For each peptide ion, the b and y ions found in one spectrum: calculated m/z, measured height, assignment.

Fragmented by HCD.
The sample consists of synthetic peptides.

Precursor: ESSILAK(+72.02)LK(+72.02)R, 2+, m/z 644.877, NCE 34
175.119:19 y1, 217.082:4 b2, 304.114:10 b3,
375.235:12 y2, 380.240:2 y5^2, 417.198:4 b4,
436.782:3 y6^2, 488.319:23 y3, 530.282:1 b5,
688.435:39 y4, 759.472:100 y5, 872.556:91 y6,
985.640:13 y7, 1072.672:15 y8, 1159.704:3 y9

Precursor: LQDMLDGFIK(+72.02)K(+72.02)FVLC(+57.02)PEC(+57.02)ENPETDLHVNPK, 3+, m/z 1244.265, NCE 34
147.113:61 y1, 244.166:89 y2, 357.177:98 b3,
358.208:100 y3, 707.420:74 y6, 1149.590:72 y10,
1233.618:65 b10

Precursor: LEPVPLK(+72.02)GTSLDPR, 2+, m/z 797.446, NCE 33
175.119:6 y1, 243.134:14 b2, 272.172:100 y2,
340.187:7 b3, 387.199:1 y3, 439.255:2 b4,
578.322:9 y10^2, 587.315:1 y5, 676.383:1 y12^2,
688.362:1 y6, 745.384:8 y7, 945.500:6 y8,
1058.584:2 y9, 1155.637:38 y10, 1254.705:2 y11,
1351.758:6 y12

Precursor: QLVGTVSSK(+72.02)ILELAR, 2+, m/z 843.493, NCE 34
175.119:100 y1, 242.150:78 b2, 341.218:38 b3,
359.240:16 y3, 398.240:12 b4, 488.283:22 y4,
601.367:33 y5, 714.451:15 y6, 1001.599:33 y8,
1088.631:96 y9, 1187.699:41 y10, 1345.769:95 y12,
1444.837:65 y13

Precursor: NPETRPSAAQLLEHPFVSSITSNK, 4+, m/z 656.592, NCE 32
131.081:2 y2^2, 147.113:59 y1, 212.103:19 b2,
225.121:7 y4^2, 261.156:50 y2, 341.146:8 b3,
348.188:42 y3, 368.695:2 y7^2, 406.216:5 y11^3,
418.230:4 y8^2, 449.230:49 y12^3, 449.235:49 y4,
462.730:2 b9^2, 524.619:7 y14^3, 526.760:8 b10^2,
540.290:100 y10^2, 562.320:12 y5, 567.305:2 y15^3,
583.302:21 b11^2, 608.820:32 y11^2, 639.844:5 b12^2,
649.352:27 y6, 673.341:11 y12^2, 676.025:12 y19^3,
695.347:10 b6, 704.365:15 b13^2, 728.059:6 y20^3,
729.883:42 y13^2, 736.384:64 y7, 759.394:5 b21^3,
761.741:55 y21^3, 772.894:9 b14^2, 782.379:6 b7,
786.425:60 y14^2, 788.405:5 b22^3, 804.755:63 y22^3,
821.421:8 b15^2, 826.419:12 b23^3, 837.106:36 y23^3,
850.454:5 y15^2, 853.416:21 b8, 885.973:1 y16^2,
894.955:8 b16^2, 921.491:2 y17^2, 924.453:8 b9,
944.489:4 b17^2, 982.520:21 y9, 1013.534:8 y19^2,
1052.512:4 b10, 1079.573:68 y10, 1206.630:4 y22^2,
1216.632:10 y11, 1345.675:2 y12, 1407.723:3 b13,
1544.782:2 b14

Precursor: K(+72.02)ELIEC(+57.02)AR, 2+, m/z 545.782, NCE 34
175.119:100 y1, 246.156:5 y2, 330.166:48 b2,
443.250:32 b3

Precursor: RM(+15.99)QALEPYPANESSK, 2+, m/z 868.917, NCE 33
147.113:31 y1, 234.145:32 y2, 321.177:53 y3,
432.202:14 b3, 450.219:22 y4, 564.262:26 y5,
732.352:100 y7, 745.366:56 b6, 992.468:57 y9,
1005.482:74 b8

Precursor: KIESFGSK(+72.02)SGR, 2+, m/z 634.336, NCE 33
175.119:6 y1, 232.140:2 y2, 242.186:6 b2,
319.172:3 y3, 371.229:6 b3, 405.709:1 y7^2,
449.225:1 y8^2, 458.261:2 b4, 519.289:3 y4,
570.288:1 y10^2, 605.329:2 b5, 606.321:6 y5,
662.351:1 b6, 663.342:26 y6, 749.383:1 b7,
810.410:19 y7, 897.442:44 y8, 949.499:1 b8,
1026.485:100 y9, 1093.552:1 b10, 1139.569:43 y10

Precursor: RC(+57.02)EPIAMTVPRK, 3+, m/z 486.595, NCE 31
147.113:100 y1, 223.594:1 b3^2, 272.121:1 b4^2,
300.695:1 y5^2, 364.181:9 b6^2, 366.215:4 y6^2,
400.267:9 y3, 401.734:2 y7^2, 446.182:19 b3,
480.225:1 b8^2, 499.335:7 y4, 543.234:14 b4,
600.383:18 y5, 656.318:6 b5, 727.356:18 b6,
731.423:9 y6, 802.460:13 y7, 858.396:2 b7,
915.544:1 y8

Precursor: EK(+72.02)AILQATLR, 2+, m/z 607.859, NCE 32
175.119:50 y1, 288.203:7 y2, 330.166:28 b2,
389.251:10 y3, 401.203:45 b3, 460.288:44 y4,
514.287:10 b4, 543.338:10 y9^2, 588.346:59 y5,
701.430:97 y6, 814.515:46 y7, 826.467:2 b7,
885.552:100 y8

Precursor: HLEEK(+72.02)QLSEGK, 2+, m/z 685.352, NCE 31
147.113:53 y1, 204.134:94 y2, 251.150:89 b2,
333.177:21 y3, 380.193:12 b3, 419.209:5 b6^2,
420.209:52 y4, 475.751:3 b7^2, 509.235:18 b4,
519.267:8 b8^2, 533.293:15 y5, 616.822:8 y10^2,
661.352:2 y6, 709.352:31 b5, 837.410:36 b6,
861.468:10 y7, 950.494:21 b7, 990.510:16 y8,
1037.526:4 b8, 1119.553:100 y9, 1166.569:15 b9,
1223.590:6 b10, 1232.637:42 y10